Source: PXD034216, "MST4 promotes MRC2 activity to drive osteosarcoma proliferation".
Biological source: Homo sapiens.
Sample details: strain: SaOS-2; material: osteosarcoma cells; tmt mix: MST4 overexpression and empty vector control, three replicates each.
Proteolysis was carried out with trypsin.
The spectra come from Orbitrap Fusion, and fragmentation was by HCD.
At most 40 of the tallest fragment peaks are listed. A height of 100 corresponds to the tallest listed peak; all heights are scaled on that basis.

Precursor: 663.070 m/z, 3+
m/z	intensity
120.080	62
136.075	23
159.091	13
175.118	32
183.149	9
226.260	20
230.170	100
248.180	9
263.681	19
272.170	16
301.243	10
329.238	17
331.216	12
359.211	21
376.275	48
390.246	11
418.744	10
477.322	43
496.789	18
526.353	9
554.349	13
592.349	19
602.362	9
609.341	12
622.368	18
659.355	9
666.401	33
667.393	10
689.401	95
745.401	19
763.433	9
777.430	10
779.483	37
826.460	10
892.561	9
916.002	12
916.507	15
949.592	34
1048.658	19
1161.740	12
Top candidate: (+229.16)-EPPLLLGVLHPN(+0.98)TK(+229.16)
How sure: 0.99
Could also be: nothing close
Modified residues: a TMT 6/10/11-plex tag on the N-terminus, deamidation on N12 and a TMT 6/10/11-plex tag on K14
Molecular formula: C87[13C]8H157N19[15N]2O24
Theoretical neutral mass: 1986.1919 Da
Backbone bonds with an ion: 11 of 13
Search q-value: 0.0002
Source protein: Adipocyte plasma membrane-associated protein (APMAP, Q9HDC9)
Location: 74-87
Precursor neutral mass: 1986.188 Da
Ions assigned: y1 +K(+229.16) (376.275) | y2 +T (477.322) | y3 +N(+0.98) (592.349) | y4 +P (689.401) | y5 +H (826.460) | b1 +(+229.16)-E (359.211) | b4 +PPL (666.401) | b5 +L (779.483) | b6 +L (892.561) | b7 +G (949.592) | b8 +V (1048.658) | b9 +L (1161.740) | a1 (331.216) | cleaved tag (230.170)